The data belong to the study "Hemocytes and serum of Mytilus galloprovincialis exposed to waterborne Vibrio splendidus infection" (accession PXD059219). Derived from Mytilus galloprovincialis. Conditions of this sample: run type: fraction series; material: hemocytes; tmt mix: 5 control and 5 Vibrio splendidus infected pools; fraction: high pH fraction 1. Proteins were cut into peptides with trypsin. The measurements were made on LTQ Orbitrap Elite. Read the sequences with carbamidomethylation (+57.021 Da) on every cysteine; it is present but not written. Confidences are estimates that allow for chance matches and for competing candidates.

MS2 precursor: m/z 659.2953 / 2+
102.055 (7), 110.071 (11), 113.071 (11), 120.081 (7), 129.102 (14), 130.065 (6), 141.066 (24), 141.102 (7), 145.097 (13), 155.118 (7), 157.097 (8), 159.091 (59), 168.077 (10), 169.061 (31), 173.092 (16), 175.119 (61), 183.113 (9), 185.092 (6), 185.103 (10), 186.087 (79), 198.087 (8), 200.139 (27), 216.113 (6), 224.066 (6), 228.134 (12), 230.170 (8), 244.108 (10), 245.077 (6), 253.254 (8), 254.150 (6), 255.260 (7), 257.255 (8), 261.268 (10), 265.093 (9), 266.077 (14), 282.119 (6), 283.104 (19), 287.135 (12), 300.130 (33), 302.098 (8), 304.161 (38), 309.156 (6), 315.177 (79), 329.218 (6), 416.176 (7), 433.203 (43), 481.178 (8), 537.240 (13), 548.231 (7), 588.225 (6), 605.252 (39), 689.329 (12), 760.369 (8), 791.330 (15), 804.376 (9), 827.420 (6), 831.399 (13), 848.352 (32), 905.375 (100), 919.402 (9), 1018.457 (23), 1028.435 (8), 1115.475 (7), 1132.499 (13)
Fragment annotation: 175.119 y1 | 304.161 y2 | 433.203 y3 | 548.231 y4 | 605.252 y5 | 791.330 y6 | 848.352 y7 | 905.375 y8 | 1018.457 y9 | 1132.499 y10 | 186.087 b2 | 300.130 b3 | 287.135 y2-NH3 | 416.176 y3-NH3 | 588.225 y5-NH3 | 1115.475 y10-NH3 | 168.077 b2-H2O | 169.061 b2-NH3 | 282.119 b3-H2O | 283.104 b3-NH3 | 200.139 internal NL-CO | 216.113 internal GW-CO | 228.134 internal NL | 244.108 internal GW | 245.077 internal DE | 302.098 internal GDE | 102.055 E immonium | 159.091 W immonium
Peptide call: NANLGGWGDEER, 75%; alternatively NANIGGWGDEER, 20%
Precursor neutral mass: 1316.576 Da